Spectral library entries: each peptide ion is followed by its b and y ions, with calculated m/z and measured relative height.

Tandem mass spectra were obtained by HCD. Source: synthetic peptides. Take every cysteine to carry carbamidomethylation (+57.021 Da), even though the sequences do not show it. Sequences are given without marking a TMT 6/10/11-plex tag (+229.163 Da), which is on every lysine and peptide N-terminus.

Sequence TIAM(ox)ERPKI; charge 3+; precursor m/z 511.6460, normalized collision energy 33
(371.760 40) (y4++)
(444.302 20) (b2)
(515.339 40) (b3)
(586.413 100) (y3)

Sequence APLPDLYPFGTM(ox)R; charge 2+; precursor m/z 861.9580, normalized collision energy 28
(175.119 6) (y1)
(301.207 100) (b1)
(398.260 4) (b2)
(480.223 1) (y4)
(511.344 25) (b3)
(606.790 7) (y10++)
(663.332 1) (y11++)
(711.858 7) (y12++)
(723.424 35) (b5)
(724.345 7) (y6)
(836.508 6) (b6)
(887.408 3) (y7)
(999.571 13) (b7)
(1000.492 17) (y8)
(1212.572 9) (y10)
(1243.692 2) (b9)
(1422.709 17) (y12)

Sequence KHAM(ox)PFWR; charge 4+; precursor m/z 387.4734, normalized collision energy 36
(175.119 18) (y1)
(242.167 18) (b2+++)
(265.846 4) (b3+++)
(294.218 23) (b1++)
(303.163 4) (y4++)
(314.858 2) (b4+++)
(361.198 19) (y2)
(362.747 100) (b2++)
(398.266 44) (b3++)
(471.783 5) (b4++)
(508.267 19) (y3)
(587.428 6) (b1)
(605.319 43) (y4)

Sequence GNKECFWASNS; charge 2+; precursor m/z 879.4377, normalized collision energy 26
(220.093 3) (y2)
(287.192 1) (b1)
(307.125 3) (y3)
(378.162 3) (y4)
(401.235 1) (b2)
(524.286 6) (b5++)
(564.241 5) (y5)
(597.821 23) (b6++)
(690.860 67) (b7++)
(726.379 100) (b8++)
(758.492 3) (b3)
(769.895 50) (b9++)
(826.916 76) (b10++)
(887.535 6) (b4)
(1047.566 3) (b5)
(1194.634 6) (b6)
(1380.714 4) (b7)
(1451.751 2) (b8)

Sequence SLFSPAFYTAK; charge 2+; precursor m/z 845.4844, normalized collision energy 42
(317.202 100) (b1)
(376.276 44) (y1)
(430.286 78) (b2)
(447.313 31) (y2)
(548.361 29) (y3)
(577.355 51) (b3)
(664.387 36) (b4)
(711.424 16) (y4)
(761.440 2) (b5)
(832.477 16) (b6)
(858.492 10) (y5)
(929.529 4) (y6)
(979.545 9) (b7)
(1026.582 15) (y7)
(1113.614 6) (y8)
(1142.608 3) (b8)
(1243.656 2) (b9)
(1260.683 2) (y9)

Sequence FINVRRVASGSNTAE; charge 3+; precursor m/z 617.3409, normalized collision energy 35
(148.060 100) (y1)
(219.098 63) (y2)
(320.145 6) (y3)
(377.239 9) (b1)
(430.271 7) (b5++)
(490.323 6) (b2)
(508.322 13) (b6++)
(557.856 4) (b7++)
(593.375 4) (b8++)
(604.366 9) (b3)
(623.829 2) (y12++)
(665.401 6) (b10++)
(708.917 11) (b11++)
(737.392 6) (y14++)
(765.939 44) (b12++)
(816.463 31) (b13++)
(851.981 7) (b14++)
(991.480 4) (y10)

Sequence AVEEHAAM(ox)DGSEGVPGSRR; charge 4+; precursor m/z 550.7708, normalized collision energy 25
(175.119 7) (y1)
(286.667 65) (y5++)
(364.712 31) (y7++)
(398.214 100) (b5++)
(433.732 72) (b6++)
(469.251 31) (b7++)
(475.274 3) (y4)
(501.260 46) (y10++)
(514.907 30) (y15+++)
(529.318 53) (b3)
(542.768 10) (b8++)
(557.922 74) (y16+++)
(558.773 12) (y11++)
(572.326 52) (y5)
(600.282 36) (b9++)
(628.793 7) (b10++)
(632.291 41) (y12++)
(658.361 37) (b4)
(667.810 90) (y13++)
(703.328 87) (y14++)
(736.830 24) (b12++)
(765.341 67) (b13++)
(771.858 3) (y15++)
(795.420 8) (b5)
(814.875 30) (b14++)

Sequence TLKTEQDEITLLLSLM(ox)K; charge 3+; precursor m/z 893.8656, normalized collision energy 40
(262.159 1) (y2++)
(331.218 7) (b1)
(376.276 25) (y1)
(401.284 5) (b3++)
(444.302 4) (b2)
(451.807 3) (b4++)
(516.329 14) (b5++)
(523.311 7) (y2)
(580.358 9) (b6++)
(636.395 4) (y3)
(637.871 88) (b7++)
(702.393 100) (b8++)
(723.427 11) (y4)
(758.935 46) (b9++)
(801.560 3) (b3)
(809.459 55) (b10++)
(836.511 7) (y5)
(866.001 16) (b11++)
(902.608 2) (b4)
(922.543 6) (b12++)
(949.595 4) (y6)
(1022.601 1) (b14++)
(1031.650 4) (b5)
(1062.679 1) (y7)
(1159.709 2) (b6)
(1163.727 2) (y8)
(1274.736 8) (b7)
(1403.778 6) (b8)
(1516.862 2) (b9)
(1617.910 2) (b10)

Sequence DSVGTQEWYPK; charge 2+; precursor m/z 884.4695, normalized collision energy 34
(345.197 16) (b1)
(376.276 12) (y1)
(432.229 13) (b2)
(473.328 100) (y2)
(531.298 13) (b3)
(588.319 8) (b4)
(636.392 19) (y3)
(689.367 9) (b5)
(817.425 11) (b6)
(822.471 12) (y4)
(946.468 28) (b7)
(951.514 5) (y5)
(1079.572 2) (y6)
(1132.547 20) (b8)
(1180.620 2) (y7)
(1237.641 6) (y8)
(1295.611 18) (b9)
(1336.710 1) (y9)
(1423.742 3) (y10)